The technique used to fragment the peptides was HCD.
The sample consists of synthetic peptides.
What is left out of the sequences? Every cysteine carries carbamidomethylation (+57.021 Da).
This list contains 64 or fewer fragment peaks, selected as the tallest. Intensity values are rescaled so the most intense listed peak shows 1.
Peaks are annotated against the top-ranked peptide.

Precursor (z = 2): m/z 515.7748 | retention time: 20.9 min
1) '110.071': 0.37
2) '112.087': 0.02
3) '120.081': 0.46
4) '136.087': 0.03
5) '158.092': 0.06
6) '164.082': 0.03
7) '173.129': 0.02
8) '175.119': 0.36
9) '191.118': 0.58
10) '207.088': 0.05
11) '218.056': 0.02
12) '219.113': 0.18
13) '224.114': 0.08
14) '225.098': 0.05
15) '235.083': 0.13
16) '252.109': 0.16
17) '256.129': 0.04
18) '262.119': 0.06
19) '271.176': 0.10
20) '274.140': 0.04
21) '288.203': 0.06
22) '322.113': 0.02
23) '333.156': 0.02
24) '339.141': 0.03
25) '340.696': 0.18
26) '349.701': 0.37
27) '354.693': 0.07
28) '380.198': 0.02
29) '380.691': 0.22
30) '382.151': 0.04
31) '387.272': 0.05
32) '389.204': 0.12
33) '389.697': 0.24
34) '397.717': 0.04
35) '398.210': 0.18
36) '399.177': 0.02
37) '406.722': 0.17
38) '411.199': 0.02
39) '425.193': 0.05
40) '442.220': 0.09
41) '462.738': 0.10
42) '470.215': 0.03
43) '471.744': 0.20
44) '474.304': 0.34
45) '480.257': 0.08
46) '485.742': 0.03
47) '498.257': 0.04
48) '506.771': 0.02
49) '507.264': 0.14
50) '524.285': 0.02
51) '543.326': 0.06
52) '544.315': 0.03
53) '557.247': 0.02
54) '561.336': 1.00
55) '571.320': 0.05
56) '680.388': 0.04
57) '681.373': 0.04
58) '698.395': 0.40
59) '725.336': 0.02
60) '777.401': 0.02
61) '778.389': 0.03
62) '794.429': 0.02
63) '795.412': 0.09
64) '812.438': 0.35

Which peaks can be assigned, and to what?
y1 (175.119) | y2 (288.203) | y3 (387.272) | y4 (474.304) | y5 (561.336) | y6 (698.395) | y6++ (349.701) | y7 (812.438) | y7++ (406.722) | y8++ (480.257) | b2 (219.113) | b3 (333.156) | b4 (470.215) | b5 (557.247) | y1-NH3 (158.092) | y2-NH3 (271.176) | y5-H2O (543.326) | y6-H2O (680.388) | y6-NH3 (681.373) | y6-H2O++ (340.696) | y7-H2O (794.429) | y7-NH3 (795.412) | y7-H2O++ (397.717) | y7-NH3++ (398.210) | y8-NH3++ (471.744) | b7-H2O (725.336) | a2 (191.118) | a4 (442.220) | precursor-H2O++ (506.771) | precursor-NH3++ (507.264) | HS-H2O internal (207.088) | NH-CO internal (224.114) | HS internal (225.098) | NH internal (252.109) | SSV-H2O internal (256.129) | FN internal (262.119) | SSV internal (274.140) | NHS internal (339.141) | FNH internal (399.177) | HSSV internal (411.199) | Imm-H (110.071) | Imm-R-NH3 (112.087) | Imm-F (120.081)

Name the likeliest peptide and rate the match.
AFNHSSVLR (prob. 99%)